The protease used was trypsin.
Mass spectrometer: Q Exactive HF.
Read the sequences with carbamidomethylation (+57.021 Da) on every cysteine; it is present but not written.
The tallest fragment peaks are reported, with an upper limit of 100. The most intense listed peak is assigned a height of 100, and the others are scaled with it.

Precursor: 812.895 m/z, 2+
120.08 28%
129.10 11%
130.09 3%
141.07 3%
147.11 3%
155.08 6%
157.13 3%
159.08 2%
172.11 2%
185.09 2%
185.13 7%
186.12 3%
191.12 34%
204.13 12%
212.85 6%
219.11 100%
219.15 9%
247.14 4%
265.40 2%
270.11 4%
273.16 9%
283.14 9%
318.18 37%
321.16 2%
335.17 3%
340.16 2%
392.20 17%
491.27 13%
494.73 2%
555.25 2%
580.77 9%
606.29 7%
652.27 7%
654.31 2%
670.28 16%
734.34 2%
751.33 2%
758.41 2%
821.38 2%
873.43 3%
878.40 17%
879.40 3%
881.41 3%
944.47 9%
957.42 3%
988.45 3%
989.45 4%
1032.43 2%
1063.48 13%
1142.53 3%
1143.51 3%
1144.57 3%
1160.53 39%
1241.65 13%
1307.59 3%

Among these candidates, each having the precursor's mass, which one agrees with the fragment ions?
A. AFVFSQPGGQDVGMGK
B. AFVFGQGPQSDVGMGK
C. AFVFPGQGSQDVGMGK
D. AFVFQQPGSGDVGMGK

It's C: AFVFPGQGSQDVGMGK.

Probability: 0.99
Assigned peaks: 120.08 (immonium F); 129.10 (y1-H2O); 130.09 (y1-NH3); 147.11 (y1); 155.08 (internal-PG); 186.12 (y2-H2O); 191.12 (a2); 204.13 (y2); 219.11 (b2); 219.15 (internal-FV-CO); 247.14 (internal-FV); 283.14 (internal-PGQ); 318.18 (b3); 335.17 (y3); 340.16 (internal-PGQG); 392.20 (y4); 491.27 (y5); 494.73 (y10-H2O^2+); 555.25 (internal-PGQGSQ); 580.77 (y12^2+); 606.29 (y6); 654.31 (y13^2+); 821.38 (y8); 873.43 (b9-H2O); 878.40 (y9); 988.45 (y10-H2O); 989.45 (y10-NH3); 1063.48 (y11); 1142.53 (y12-H2O); 1143.51 (y12-NH3); 1160.53 (y12); 1307.59 (y13)